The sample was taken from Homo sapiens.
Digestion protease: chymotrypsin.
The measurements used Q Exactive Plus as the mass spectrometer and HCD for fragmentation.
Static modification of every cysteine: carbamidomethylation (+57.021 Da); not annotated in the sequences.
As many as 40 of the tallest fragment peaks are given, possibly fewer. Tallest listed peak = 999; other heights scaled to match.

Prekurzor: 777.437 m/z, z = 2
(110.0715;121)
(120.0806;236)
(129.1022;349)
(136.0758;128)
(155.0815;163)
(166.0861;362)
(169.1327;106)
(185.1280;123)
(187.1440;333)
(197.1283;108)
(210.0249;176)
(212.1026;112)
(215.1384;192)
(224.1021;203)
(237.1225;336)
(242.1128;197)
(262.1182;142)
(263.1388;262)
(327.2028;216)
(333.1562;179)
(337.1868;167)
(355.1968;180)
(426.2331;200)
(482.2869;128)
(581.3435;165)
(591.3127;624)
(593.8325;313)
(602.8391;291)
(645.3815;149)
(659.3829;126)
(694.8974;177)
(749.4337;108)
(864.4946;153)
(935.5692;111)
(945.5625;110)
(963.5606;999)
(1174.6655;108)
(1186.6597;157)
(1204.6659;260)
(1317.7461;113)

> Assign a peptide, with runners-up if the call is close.
TLKTHPSVVPGSIAF
Match probability: 99%

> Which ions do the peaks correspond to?
  110.0715 immonium H
  120.0806 immonium F
  155.0815 PG internal
  166.0861 y1
  185.1280 IA internal
  187.1440 a2
  197.1283 b2-H2O
  215.1384 b2
  224.1021 PGS-H2O internal
  237.1225 y2
  242.1128 PGS internal
  355.1968 PGSI internal
  426.2331 PGSIA internal
  482.2869 b9^2
  581.3435 b5
  591.3127 y6
  593.8325 b12-H2O^2
  602.8391 b12^2
  659.3829 b13^2
  694.8974 b14^2
  864.4946 b8
  935.5692 a9
  945.5625 b9-H2O
  963.5606 b9
  1186.6597 b12-H2O
  1204.6659 b12
  1317.7461 b13

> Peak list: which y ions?
y1, y2 and y6.

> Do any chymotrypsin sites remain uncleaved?
1 left uncut: after L2.